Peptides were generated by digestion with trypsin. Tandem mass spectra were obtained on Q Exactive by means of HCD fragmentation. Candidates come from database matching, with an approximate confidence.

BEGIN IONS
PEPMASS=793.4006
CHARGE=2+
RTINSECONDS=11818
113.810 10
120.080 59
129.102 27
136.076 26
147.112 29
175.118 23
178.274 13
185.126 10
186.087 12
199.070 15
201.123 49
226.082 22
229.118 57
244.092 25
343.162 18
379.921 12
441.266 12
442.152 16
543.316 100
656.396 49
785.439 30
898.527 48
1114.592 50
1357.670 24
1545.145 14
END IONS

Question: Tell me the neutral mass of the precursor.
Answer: 1584.787 Da. Working: subtract the proton mass 1.00728 from the m/z, then multiply by 2.

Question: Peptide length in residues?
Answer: Its length is 14 residues.

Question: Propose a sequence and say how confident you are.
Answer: VENESELELPEGLK
Confidence: 0.99

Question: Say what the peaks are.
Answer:
y1-H2O 129.102
y1 147.112
a2 201.123
internal EN-H2O 226.082
b2 229.118
internal EN 244.092
b3 343.162
y5 543.316
y6 656.396
y7 785.439
y8 898.527
y10 1114.592
y12 1357.670

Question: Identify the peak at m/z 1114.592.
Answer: m/z 1114.592: y10, the last 10 residues (SELELPEGLK), charge 1+.

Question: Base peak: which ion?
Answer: That peak, m/z 543.316, is y5: the last 5 residues (PEGLK), charge 1+.

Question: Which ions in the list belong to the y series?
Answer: y1, y5, y6, y7, y8, y10 and y12.